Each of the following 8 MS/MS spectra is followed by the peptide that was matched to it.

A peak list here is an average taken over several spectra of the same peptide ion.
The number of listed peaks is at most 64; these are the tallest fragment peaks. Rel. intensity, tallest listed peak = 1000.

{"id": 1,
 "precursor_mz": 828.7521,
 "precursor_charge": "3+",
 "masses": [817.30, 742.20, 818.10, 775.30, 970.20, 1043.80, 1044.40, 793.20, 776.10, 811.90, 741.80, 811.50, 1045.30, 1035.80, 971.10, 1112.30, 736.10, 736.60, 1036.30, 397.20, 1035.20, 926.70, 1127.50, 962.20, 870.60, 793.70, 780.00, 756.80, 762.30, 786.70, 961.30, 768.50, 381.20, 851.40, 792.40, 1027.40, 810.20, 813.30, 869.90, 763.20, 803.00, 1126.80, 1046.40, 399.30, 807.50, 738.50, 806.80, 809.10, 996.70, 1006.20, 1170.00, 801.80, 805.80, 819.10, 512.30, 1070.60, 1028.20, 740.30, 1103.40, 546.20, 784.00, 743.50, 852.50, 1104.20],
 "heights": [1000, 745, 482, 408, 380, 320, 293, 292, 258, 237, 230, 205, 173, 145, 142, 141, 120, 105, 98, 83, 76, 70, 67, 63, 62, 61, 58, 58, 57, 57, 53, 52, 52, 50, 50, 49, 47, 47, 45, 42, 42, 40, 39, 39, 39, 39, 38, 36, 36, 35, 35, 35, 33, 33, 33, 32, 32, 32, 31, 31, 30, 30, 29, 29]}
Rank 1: FNHFSLNLNTNHGHILLDYSK [99%]
Residues the ladder does not order: F1-N2, N7-H14, Y19-K21
Assigned peaks:
381.20 → b3-H2O
397.20 → y3
399.30 → b3
512.30 → y4
546.20 → b4
738.50 → y6
742.20 → y19+++
817.30 → b14++
851.40 → y7
852.50 → y7 isotope
869.90 → y15++
926.70 → y16++
970.20 → y17++
1035.80 → b18-H2O++
1043.80 → y18++
1044.40 → b18++
1112.30 → y19++

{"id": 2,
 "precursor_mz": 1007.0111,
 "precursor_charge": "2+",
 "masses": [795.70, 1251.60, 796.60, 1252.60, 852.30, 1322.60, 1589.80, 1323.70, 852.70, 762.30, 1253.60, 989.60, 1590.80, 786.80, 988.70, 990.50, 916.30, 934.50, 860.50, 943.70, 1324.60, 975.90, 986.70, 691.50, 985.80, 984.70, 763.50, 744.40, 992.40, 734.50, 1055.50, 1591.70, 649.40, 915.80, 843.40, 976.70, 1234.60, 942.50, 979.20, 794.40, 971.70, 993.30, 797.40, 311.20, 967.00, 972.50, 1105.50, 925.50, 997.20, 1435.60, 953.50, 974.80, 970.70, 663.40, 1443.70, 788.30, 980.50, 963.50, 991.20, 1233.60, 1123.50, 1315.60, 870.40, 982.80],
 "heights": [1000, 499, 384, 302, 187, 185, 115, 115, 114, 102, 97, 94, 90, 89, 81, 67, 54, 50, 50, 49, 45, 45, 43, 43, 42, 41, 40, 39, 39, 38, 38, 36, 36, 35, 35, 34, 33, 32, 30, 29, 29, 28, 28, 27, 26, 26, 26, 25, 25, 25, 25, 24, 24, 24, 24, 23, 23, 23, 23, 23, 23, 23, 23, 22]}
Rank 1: FYLPGLAPVNFC[Carbamidomethyl]TEEKK [90%]
Residues the ladder does not order: F1-Y2, P4-L6, P8-F11, C12-K17
Assigned peaks:
311.20 → b2
663.40 → a6
691.50 → b6
734.50 → a7
744.40 → b7-H2O
762.30 → b7
794.40 → y6
795.70 → y14++
852.30 → y15++
1233.60 → y10-H2O
1234.60 → y10-NH3
1251.60 → y10
1252.60 → y10 isotope
1322.60 → y11
1323.70 → y11 isotope
1589.80 → y14
1590.80 → y14 isotope

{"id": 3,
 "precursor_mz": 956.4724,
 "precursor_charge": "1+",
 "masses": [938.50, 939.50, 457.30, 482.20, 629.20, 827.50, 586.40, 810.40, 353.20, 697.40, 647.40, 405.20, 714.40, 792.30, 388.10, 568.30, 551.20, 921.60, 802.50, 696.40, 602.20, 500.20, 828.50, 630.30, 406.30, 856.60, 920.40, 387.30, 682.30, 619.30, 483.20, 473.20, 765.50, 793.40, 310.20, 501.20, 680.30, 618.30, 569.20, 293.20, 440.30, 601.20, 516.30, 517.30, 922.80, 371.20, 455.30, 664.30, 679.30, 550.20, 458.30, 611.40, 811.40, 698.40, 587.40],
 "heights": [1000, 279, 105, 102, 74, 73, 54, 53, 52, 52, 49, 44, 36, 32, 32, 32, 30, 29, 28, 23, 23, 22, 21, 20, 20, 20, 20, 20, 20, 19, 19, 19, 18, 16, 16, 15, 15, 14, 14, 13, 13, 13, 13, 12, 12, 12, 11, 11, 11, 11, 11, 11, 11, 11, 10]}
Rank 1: ELQEFYK [99%]
Residues the ladder does not order: Q3-E4, F5-K7
Assigned peaks:
457.30 → y3
458.30 → y3 isotope
482.20 → b4-H2O
483.20 → b4-H2O isotope
714.40 → y5
827.50 → y6
828.50 → y6 isotope
938.50 → prec-H2O

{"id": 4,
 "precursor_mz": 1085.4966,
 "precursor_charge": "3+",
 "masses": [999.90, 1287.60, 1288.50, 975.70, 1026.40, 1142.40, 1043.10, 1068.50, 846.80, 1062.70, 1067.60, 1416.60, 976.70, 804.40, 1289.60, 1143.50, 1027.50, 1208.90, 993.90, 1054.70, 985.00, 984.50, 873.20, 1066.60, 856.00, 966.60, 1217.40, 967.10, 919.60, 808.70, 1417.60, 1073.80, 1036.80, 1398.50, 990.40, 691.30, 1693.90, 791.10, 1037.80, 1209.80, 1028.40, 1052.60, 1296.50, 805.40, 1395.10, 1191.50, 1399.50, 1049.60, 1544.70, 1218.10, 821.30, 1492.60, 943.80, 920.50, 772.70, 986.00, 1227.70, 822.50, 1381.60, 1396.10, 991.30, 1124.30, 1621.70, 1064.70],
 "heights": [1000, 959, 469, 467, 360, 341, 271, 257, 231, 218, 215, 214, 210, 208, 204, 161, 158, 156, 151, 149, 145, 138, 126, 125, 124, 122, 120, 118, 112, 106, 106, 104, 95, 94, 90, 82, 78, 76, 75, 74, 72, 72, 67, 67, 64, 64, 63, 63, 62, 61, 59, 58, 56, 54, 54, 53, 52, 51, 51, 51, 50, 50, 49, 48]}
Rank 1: EEPPRDDAAVETAEEAKEPAEADINELC[Carbamidomethyl]R [90%]
Residues the ladder does not order: P3-D7, A8-A13, P19-A20, N25-R29
Assigned peaks:
691.30 → y5
804.40 → y6
805.40 → y6 isotope
808.70 → y14++
821.30 → b7-H2O
846.80 → b16-H2O++
856.00 → b16++
873.20 → y15++
919.60 → y7
920.50 → y7 isotope
975.70 → b18-H2O++
984.50 → b18++
990.40 → y8
991.30 → y8 isotope
999.90 → y27+++
1068.50 → b20++
1191.50 → b11-H2O
1208.90 → y22++
1287.60 → y11
1288.50 → y11 isotope
1381.60 → b13
1395.10 → b26-H2O++
1416.60 → y12
1417.60 → y12 isotope
1492.60 → b14-H2O
1544.70 → y13
1621.70 → b15-H2O

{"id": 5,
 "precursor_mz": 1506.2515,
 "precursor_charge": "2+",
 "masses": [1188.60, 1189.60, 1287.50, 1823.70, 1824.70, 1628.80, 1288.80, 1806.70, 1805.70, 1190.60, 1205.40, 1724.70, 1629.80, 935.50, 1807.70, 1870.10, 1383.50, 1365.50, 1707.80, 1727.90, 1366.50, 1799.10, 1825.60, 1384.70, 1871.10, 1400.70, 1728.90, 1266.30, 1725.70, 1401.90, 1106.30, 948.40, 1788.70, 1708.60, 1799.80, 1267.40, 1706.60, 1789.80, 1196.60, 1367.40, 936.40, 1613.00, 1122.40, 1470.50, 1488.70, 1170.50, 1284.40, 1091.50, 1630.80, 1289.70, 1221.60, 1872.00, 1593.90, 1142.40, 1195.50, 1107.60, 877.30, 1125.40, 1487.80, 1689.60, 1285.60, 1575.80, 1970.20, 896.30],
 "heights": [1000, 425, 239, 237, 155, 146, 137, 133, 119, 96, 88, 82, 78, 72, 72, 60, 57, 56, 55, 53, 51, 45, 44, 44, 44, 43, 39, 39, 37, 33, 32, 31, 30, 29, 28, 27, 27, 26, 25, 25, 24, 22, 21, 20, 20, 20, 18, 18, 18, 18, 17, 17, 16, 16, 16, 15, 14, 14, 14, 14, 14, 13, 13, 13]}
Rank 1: ENEDDPQNTVAAVDLLVPGVGELFGGSLR [90%]
Residues the ladder does not order: E1-D5, P6-V10, D14-L15, G19-V20, G21-R29
Assigned peaks:
935.50 → y9
936.40 → y9 isotope
1091.50 → y11
1188.60 → y12
1189.60 → y12 isotope
1205.40 → y24++
1266.30 → b12-H2O
1287.50 → y13
1365.50 → b13-H2O
1383.50 → b13
1400.70 → y14
1470.50 → a14
1628.80 → y16
1629.80 → y16 isotope
1706.60 → b16-H2O
1707.80 → b16-NH3
1724.70 → b16
1725.70 → b16 isotope
1727.90 → y17
1728.90 → y17 isotope
1799.10 → y18
1805.70 → b17-H2O
1806.70 → b17-H2O isotope
1823.70 → b17
1824.70 → b17 isotope
1870.10 → y19
1871.10 → y19 isotope

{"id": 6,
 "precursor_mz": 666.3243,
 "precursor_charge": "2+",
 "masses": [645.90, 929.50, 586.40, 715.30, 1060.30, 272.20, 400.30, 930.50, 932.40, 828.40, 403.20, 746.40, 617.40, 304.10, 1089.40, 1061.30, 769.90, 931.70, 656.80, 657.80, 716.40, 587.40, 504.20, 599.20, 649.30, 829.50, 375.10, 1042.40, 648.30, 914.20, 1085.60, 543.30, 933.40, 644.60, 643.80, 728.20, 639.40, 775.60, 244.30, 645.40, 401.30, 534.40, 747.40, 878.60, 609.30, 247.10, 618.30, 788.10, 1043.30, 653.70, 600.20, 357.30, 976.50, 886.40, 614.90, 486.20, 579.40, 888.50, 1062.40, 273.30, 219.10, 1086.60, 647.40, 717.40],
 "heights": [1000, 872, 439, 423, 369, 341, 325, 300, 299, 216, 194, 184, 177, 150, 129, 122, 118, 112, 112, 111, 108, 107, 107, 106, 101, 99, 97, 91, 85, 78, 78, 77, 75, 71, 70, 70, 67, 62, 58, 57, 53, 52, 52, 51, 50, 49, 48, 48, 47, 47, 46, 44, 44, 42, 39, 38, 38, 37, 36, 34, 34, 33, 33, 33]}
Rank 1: DMGVTLEWQPR [99%]
Residues the ladder does not order: D1-M2, P10-R11
Assigned peaks:
219.10 → a2
247.10 → b2
272.20 → y2
304.10 → b3
375.10 → a4
400.30 → y3
401.30 → y3 isotope
403.20 → b4
486.20 → b5-H2O
504.20 → b5
543.30 → y9++
586.40 → y4
587.40 → y4 isotope
617.40 → b6
618.30 → b6 isotope
715.30 → y5
716.40 → y5 isotope
746.40 → b7
747.40 → b7 isotope
828.40 → y6
829.50 → y6 isotope
929.50 → y7
930.50 → y7 isotope
932.40 → b8
933.40 → b8 isotope
1042.40 → b9-H2O
1043.30 → b9-H2O isotope
1060.30 → b9
1061.30 → b9 isotope
1085.60 → y9
1086.60 → y9 isotope

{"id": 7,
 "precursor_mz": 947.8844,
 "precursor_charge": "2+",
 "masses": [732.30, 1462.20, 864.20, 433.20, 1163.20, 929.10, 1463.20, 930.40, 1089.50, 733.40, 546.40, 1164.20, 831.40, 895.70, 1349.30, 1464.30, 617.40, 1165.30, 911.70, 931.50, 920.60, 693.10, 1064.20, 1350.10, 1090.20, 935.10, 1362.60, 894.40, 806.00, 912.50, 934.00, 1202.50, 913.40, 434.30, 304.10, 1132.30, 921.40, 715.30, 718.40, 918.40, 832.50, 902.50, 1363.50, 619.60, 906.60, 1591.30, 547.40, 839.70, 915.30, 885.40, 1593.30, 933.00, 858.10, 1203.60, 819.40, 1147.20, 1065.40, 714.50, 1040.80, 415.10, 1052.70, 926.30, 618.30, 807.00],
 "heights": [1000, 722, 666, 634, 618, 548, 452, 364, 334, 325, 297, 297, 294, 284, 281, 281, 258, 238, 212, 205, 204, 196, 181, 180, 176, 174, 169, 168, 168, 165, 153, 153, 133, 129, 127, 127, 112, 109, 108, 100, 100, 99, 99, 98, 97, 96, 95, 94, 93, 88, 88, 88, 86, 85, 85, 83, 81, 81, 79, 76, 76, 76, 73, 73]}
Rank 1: C[Pyro-carbamidomethyl]NM[Oxidation]QC[Carbamidomethyl]LEEVDALEER [99%]
Residues the ladder does not order: C1-N2, M3-Q4, E14-R15
Assigned peaks:
304.10 → y2
415.10 → y3-H2O
433.20 → y3
434.30 → y3 isotope
546.40 → y4
547.40 → y4 isotope
617.40 → y5
618.30 → y5 isotope
693.10 → b5
715.30 → y6-NH3
732.30 → y6
733.40 → y6 isotope
806.00 → b6
807.00 → b6 isotope
819.40 → y13++
831.40 → y7
832.50 → y7 isotope
935.10 → b7
1064.20 → b8
1089.50 → y9
1163.20 → b9
1164.20 → b9 isotope
1202.50 → y10
1203.60 → y10 isotope
1349.30 → b11
1362.60 → y11
1363.50 → y11 isotope

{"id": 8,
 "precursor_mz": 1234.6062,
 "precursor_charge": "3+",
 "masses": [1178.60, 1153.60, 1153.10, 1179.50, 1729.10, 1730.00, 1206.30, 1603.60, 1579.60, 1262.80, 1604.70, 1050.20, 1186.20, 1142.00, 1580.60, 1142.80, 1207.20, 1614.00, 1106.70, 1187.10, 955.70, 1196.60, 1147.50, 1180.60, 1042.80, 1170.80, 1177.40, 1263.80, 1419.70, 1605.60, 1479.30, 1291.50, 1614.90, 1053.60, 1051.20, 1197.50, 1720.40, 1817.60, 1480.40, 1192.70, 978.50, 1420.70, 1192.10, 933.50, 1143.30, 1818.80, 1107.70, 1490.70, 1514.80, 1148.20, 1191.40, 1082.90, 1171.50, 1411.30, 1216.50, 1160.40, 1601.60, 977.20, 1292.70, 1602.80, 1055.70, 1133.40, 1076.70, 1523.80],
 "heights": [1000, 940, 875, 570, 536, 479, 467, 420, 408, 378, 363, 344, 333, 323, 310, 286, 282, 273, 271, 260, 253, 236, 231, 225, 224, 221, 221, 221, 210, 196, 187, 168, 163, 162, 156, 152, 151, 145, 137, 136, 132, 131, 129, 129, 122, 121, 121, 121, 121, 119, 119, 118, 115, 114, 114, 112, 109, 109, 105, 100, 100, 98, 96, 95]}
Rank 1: DVAEEISNYRPTIDTLHEQAGALPQAHAESPDVK [90%]
Residues the ladder does not order: D1-R10, P11-D14, T15-E18, P24-H27, A28-D32
Assigned peaks:
1042.80 → b18++
1050.20 → y20++
1106.70 → b19++
1142.00 → b20++
1153.10 → b32+++
1170.80 → b21++
1177.40 → b10
1178.60 → y11
1179.50 → y11 isotope
1186.20 → b33+++
1206.30 → b22++
1262.80 → b23++
1291.50 → y12
1292.70 → y12 isotope
1419.70 → y14
1420.70 → y14 isotope
1479.30 → b27++
1490.70 → y15
1579.60 → b29++ or y29++
1603.60 → b14
1604.70 → b14 isotope
1614.00 → b30-H2O++
1729.10 → b32++

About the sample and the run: The sample derives from Rattus norvegicus. The method of fragmentation was CID. MS2 resolution: low (0.5 m/z tolerance).